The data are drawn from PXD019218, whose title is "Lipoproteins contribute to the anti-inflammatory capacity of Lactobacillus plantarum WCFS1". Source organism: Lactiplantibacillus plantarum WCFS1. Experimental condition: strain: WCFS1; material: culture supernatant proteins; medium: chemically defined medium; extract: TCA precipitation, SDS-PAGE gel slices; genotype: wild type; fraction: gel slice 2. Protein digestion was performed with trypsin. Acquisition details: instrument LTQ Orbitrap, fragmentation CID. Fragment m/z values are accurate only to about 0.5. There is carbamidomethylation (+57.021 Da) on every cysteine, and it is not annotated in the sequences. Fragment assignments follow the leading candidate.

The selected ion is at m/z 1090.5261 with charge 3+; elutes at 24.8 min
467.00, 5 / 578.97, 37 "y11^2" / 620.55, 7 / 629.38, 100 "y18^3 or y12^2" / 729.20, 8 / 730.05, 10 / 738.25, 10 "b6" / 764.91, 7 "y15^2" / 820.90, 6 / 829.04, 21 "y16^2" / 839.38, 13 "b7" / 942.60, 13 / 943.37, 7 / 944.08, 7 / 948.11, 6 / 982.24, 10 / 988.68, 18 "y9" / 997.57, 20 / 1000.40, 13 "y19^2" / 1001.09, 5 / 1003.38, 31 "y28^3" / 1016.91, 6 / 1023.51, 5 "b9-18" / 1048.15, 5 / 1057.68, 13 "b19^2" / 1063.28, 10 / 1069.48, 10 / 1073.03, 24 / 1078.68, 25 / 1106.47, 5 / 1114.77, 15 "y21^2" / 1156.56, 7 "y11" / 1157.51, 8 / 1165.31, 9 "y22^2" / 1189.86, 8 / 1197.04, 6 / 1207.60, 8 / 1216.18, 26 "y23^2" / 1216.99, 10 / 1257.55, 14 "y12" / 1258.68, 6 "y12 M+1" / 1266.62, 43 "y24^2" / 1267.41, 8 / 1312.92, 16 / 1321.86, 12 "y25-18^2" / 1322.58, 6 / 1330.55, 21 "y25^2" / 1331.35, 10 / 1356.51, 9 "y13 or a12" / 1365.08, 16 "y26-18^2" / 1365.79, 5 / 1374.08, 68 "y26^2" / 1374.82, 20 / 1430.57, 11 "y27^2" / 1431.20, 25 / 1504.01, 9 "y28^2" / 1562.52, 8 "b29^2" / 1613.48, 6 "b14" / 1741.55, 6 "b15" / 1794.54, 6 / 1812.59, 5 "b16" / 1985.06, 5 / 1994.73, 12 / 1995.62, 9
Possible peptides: {"YVM[+15.9949]ISQTTTNDNNN[+0.9840]QATVTPASGSYKFTAK": "45%", "YVM[+15.9949]ISQTTTNDNN[+0.9840]NQATVTPASGSYKFTAK": "20%", "YVM[+15.9949]ISQTTTNDN[+0.9840]NNQATVTPASGSYKFTAK": "15%", "YVM[+15.9949]ISQTTTN[+0.9840]DNNNQATVTPASGSYKFTAK": "10%"}
Protein match: Cell wall hydrolase/muramidase (acm2, F9URD9) | Species: Lactiplantibacillus plantarum | Precursor neutral mass: 3268.556 Da